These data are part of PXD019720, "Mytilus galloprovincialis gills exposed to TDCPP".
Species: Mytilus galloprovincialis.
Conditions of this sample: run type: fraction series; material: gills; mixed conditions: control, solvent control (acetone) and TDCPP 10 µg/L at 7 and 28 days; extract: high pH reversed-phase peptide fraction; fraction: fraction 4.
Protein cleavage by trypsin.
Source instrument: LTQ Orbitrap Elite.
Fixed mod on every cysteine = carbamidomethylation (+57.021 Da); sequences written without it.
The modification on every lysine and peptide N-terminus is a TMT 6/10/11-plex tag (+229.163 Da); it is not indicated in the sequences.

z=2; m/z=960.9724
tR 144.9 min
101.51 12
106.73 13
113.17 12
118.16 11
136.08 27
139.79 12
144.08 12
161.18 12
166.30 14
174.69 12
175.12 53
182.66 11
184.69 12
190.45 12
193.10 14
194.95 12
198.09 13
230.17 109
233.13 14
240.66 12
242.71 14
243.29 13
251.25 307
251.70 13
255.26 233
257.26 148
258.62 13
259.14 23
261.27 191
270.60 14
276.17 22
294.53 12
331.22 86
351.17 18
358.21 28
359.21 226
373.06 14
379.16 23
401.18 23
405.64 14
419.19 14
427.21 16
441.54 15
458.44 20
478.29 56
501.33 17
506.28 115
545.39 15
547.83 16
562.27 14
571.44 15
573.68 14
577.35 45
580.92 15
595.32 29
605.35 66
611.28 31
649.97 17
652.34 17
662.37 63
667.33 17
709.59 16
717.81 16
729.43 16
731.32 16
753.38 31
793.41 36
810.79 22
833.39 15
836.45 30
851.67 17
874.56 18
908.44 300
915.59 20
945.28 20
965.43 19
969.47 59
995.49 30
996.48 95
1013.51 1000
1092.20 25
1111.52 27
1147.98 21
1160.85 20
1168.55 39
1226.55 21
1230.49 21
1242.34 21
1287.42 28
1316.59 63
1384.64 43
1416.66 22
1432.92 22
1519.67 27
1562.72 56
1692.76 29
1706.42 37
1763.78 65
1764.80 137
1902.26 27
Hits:
1) EFVGMDPYGTGYVTR: 99%
Elemental formula: C84[13C]4H130N19[15N]O26S; Calculated mass: 1919.9290 Da; Precursor error: +0.6 ppm; Bond coverage: 10 of 14; From protein: EF-hand domain-containing protein (MGAL_10B044847, A0A8B6BEK1); Order not shown by the fragments: P7-Y8, G9-T10, G11-V13
Fragment assignments:
ion	m/z
y1	175.12
y2	276.17
y5	595.32
y7	753.38
y9	1013.51
y12	1316.59
y14	1562.72
b1	359.21
b2	506.28
b3	605.35
b4	662.37
b5	793.41
b6	908.44
b8	1168.55
y2-NH3	259.14
y3-NH3	358.21
y9-H2O	995.49
y9-NH3	996.48
y10-NH3	1111.52
a1	331.22
a2	478.29
a3	577.35
internal YGTG	379.16
internal PYGT	419.19
Imm-Y	136.08
intact tag	230.17